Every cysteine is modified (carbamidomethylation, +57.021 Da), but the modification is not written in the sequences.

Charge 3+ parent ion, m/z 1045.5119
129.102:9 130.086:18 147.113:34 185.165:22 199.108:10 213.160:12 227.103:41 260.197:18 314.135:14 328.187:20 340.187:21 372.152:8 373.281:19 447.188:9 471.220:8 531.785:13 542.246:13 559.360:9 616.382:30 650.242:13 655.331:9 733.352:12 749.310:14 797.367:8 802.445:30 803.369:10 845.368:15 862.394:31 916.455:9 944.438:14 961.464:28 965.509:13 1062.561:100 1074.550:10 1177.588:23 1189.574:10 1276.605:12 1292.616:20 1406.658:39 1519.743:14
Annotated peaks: 147.113 is y1, 260.197 is y2, 373.281 is y3, 559.360 is y4, 616.382 is y5, 802.445 is y7, 965.509 is y8, 1062.561 is y9, 531.785 is y9^2, 1177.588 is y10, 1292.616 is y11, 1406.658 is y12, 1519.743 is y13, 213.160 is b2, 328.187 is b3, 733.352 is b6, 862.394 is b7, 961.464 is b8, 1074.550 is b9, 1189.574 is b10, 1276.605 is b11, 129.102 is y1-H2O, 130.086 is y1-NH3, 845.368 is b7-NH3, 944.438 is b8-NH3, 185.165 is a2, 199.108 is int PE-CO, 227.103 is int PE, 314.135 is int SPE, 340.187 is int PEL, 372.152 is int NQE, 447.188 is int PYGE, 471.220 is int NQEV
Proposed sequence: VIDYNQEVLDSPELLNDDPYGEGWLIK
P(correct): 0.99
Calculated mass: 3133.5132 Da
Precursor mass error: +0.2 ppm
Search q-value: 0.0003
Neutral mass: 3133.514 Da
Residues whose order the peaks leave open: V1-I2, Y4-Q6, P12-L14, G21-E22

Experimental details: Enzyme: trypsin. Instrument: Orbitrap Exploris 480, HCD.